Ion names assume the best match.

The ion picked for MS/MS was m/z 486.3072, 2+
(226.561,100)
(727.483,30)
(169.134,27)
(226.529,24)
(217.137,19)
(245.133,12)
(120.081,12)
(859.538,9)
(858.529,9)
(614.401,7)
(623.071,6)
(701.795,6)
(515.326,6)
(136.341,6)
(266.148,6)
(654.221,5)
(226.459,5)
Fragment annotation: 727.48: y6; 217.14: a2; 245.13: b2; 859.54: y7 iso1; 858.53: y7; 614.40: y5; 515.33: y4
Proposed peptides:
1) IMLVNLLR	firm, 99%
Molecular formula: C44H82N12O10S | Calculated mass: 970.5998 Da | Precursor error: +0.1 ppm | Cleavages seen: 4 of 7 | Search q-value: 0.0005 | Observed mass: 970.600 Da

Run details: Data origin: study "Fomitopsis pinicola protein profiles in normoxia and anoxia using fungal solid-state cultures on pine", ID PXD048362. Sample origin: Fomitopsis pinicola. The proteins had been digested by trypsin. Instrument of acquisition: Orbitrap Exploris 480.